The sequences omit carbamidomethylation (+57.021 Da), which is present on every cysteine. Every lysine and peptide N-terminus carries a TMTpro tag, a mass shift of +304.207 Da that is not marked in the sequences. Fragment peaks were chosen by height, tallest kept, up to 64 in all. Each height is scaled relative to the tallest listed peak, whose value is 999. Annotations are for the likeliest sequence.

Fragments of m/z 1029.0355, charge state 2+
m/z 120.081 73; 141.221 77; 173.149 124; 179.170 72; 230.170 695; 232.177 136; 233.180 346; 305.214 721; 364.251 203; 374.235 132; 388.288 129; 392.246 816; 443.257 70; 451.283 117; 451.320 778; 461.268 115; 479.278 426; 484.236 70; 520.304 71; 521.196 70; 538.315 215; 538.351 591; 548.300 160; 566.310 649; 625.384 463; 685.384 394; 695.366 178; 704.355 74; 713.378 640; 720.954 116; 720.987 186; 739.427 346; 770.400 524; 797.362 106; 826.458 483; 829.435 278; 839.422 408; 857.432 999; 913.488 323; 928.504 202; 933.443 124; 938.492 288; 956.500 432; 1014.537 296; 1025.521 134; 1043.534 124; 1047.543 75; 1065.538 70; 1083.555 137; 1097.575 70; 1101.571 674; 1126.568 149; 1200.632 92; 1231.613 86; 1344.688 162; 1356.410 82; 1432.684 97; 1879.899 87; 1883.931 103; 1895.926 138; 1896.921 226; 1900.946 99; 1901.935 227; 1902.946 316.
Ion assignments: {"y(1)": 451.320, "y(2)": 538.351, "y(3)": 625.384, "y(4)": 739.427, "y(5)": 826.458, "y(6)": 913.488, "y(7)": 1014.537, "y(8)": 1101.571, "y(9)": 1200.632, "y(11)": 1344.688, "b(1)": 392.246, "b(2)": 479.278, "b(3)": 566.310, "b(4)": 713.378, "b(5)": 770.400, "b(6)": 857.432, "b(7)": 956.500, "b(8)": 1043.534, "b(10)": 1231.613, "b(12)": 1432.684, "y(8)-H2O": 1083.555, "b(2)-H2O": 461.268, "b(3)-H2O": 548.300, "b(4)-H2O": 695.366, "b(6)-H2O": 839.422, "b(7)-H2O": 938.492, "b(8)-H2O": 1025.521, "b(9)-H2O": 1126.568, "a(1)": 364.251, "a(2)": 451.283, "a(3)": 538.315, "a(4)": 685.384, "a(6)": 829.435, "a(7)": 928.504, "F immonium": 120.081, "tag ion": 305.214}
Suggested sequence: SSSFGSVSTSSNSSK (0.99)
Monoisotopic mass: 2056.0570 Da; Cleavages seen: 14 of 14; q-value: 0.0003; Order taken from the database: none

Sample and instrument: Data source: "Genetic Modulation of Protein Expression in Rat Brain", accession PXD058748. This one is from Rattus norvegicus. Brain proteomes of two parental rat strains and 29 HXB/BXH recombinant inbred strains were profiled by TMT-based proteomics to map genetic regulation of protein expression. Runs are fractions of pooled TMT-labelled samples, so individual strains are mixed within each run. Recorded for this sample: material: whole brain. Cleavage enzyme: trypsin. Acquired on Orbitrap Fusion with HCD.